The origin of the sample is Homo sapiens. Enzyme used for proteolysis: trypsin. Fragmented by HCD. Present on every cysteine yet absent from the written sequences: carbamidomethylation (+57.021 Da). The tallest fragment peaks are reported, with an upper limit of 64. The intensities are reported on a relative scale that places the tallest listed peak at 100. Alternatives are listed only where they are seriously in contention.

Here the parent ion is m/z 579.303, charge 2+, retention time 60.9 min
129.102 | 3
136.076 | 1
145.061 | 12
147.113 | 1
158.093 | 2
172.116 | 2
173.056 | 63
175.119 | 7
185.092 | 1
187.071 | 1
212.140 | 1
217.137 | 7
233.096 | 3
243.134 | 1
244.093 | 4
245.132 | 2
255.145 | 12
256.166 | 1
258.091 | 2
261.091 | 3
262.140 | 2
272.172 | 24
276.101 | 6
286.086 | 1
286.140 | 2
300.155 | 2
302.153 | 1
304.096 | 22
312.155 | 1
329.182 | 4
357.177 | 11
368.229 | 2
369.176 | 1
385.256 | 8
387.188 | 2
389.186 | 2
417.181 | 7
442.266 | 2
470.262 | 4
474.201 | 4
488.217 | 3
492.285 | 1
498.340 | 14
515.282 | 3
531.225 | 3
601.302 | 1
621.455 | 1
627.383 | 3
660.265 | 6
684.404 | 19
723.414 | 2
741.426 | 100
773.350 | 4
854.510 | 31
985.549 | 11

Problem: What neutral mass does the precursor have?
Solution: M = (m/z − 1.00728) × 2 = 1156.591 Da.

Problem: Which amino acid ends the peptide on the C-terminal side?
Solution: Residue: arginine (R).

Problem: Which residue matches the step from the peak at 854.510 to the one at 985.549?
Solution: For a gap of 131.039, the match is methionine (M), with residue mass 131.040.

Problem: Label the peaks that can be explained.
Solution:
175.119: y1 +R
272.172: y2 +P
385.256: y3 +I
498.340: y4 +I
627.383: y5 +E
684.404: y6 +G
741.426: y7 +G
854.510: y8 +L
985.549: y9 +M
173.056: b1 +(carb)-E
304.096: b2 +M
417.181: b3 +L
474.201: b4 +G
531.225: b5 +G
660.265: b6 +E
773.350: b7 +I
158.093: y1-NH3
255.145: y2-NH3
368.229: y3-NH3
723.414: y7-H2O
286.086: b2-H2O
145.061: a1
276.101: a2
389.186: a3
187.071: int(GE)
217.137: int(ML-CO)
243.134: int(EI)
244.093: int(GGE)
245.132: int(ML)
300.155: int(GEI)
302.153: int(MLG)
357.177: int(LGGE)

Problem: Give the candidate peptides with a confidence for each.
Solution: {"(carb)-EMLGGEIIPR": "secure, 99%"}

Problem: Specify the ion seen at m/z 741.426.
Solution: m/z 741.426 is identified as y7, representing the last 7 residues (GGEIIPR), charge 1+.

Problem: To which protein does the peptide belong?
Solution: DNA damage-binding protein 1 (DDB1, Q16531), residues 580 to 589.

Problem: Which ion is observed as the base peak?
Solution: Ion y7 is the peak at m/z 741.426: the last 7 residues (GGEIIPR), charge 1+.